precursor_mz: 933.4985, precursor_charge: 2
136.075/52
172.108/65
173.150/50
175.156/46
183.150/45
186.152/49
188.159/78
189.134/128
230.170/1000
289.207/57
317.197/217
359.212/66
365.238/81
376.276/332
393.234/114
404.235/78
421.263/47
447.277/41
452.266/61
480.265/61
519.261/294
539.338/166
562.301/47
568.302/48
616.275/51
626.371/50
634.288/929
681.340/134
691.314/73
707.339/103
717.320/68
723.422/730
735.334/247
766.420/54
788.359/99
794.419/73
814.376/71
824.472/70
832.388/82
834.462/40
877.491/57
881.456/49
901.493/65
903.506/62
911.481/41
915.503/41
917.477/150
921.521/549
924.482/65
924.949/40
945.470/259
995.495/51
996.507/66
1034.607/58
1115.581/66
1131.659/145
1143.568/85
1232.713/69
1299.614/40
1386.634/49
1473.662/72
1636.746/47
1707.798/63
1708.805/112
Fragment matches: 230.17 [whole tag], 634.29 [b4], 723.42 [y4], 921.52 [y6], 376.28 [y1], 519.26 [b3], 945.47 [b7], 735.33 [b5], 539.34 [y2], 917.48 [a7], 1131.66 [y8], 707.34 [a5], 1143.57 [b9], 832.39 [b6], 404.24 [b2], 814.38 [b6-H2O], 824.47 [y5], 1232.71 [y9], 717.32 [b5-H2O], 1115.58 [a9], 903.51 [y6-H2O], 1034.61 [y7], 289.21 [a1], 136.08 [Y immonium], 616.28 [b4-H2O], 626.37 [y3]
Possible identities:
1) (tmt)-SSDDTPLPTPSYK(tmt) (confidence 99%)
Molecular formula: C77[13C]8H134N16[15N]2O28 | Precursor error: +0.0 ppm | Share of listed intensity explained: 69% | Bond coverage: 11 of 12 | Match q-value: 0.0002 | Neutral mass: 1864.982 Da | Stretches of unproven order: S1-S2

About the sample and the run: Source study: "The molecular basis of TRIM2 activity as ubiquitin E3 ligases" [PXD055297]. The study's record names Homo sapiens and Mus musculus. Sample details: method: TMT isobaric labelling, high pH reversed-phase fractionation, nanoLC-MS/MS DDA; fraction: fraction 10. The proteins had been digested by trypsin. How were the ions fragmented? By HCD.